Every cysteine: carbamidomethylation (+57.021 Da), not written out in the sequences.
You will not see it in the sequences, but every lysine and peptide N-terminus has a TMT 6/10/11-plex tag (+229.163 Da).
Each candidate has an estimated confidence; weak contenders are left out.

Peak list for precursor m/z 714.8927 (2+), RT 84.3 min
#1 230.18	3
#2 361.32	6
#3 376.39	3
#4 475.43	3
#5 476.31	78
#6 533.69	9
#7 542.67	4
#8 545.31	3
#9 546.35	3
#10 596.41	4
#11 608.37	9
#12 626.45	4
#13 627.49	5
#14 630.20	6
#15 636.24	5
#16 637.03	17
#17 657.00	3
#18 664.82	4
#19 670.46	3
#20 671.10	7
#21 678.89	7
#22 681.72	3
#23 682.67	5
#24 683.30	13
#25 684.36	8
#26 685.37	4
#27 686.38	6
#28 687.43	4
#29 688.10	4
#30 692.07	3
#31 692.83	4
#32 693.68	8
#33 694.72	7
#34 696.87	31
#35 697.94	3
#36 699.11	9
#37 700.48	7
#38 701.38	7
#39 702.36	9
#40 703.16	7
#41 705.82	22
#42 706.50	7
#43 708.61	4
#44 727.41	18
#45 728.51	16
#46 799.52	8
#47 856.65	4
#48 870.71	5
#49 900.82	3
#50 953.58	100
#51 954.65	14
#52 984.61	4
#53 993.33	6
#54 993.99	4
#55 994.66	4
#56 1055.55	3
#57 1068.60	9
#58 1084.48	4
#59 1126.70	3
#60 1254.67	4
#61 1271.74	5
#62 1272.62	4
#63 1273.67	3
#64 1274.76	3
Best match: MDPLIGQAAQR, probability 0.99
Formula: C58[13C]4H106N17[15N]O18S
Calculated mass: 1427.7758 Da
Precursor mass error: -3.4 ppm
Matched intensity: 45%
From protein: Protein BTG1 (BTG1, P62324)
Location: 76-86
Organism: Homo sapiens
Precursor neutral mass: 1427.771 Da
Stretches of unproven order: P3-L4, G6-Q7
Fragment ions: b(1) (361.32); b(2) (476.31); a(3) (545.31); b(4) (686.38); precursor-H2O^2 (705.82); b(5) (799.52); y(9) (953.58); y(9) isotope (954.65); b(7) (984.61); b(8) (1055.55); y(10) (1068.60); b(9) (1126.70); b(10) (1254.67)

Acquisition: Organism of origin: Homo sapiens. The digestion used trypsin. For these measurements the instrument was Orbitrap Fusion Lumos and fragmentation was done by CID. Fragment masses are of low resolution, good to about 0.5 m/z.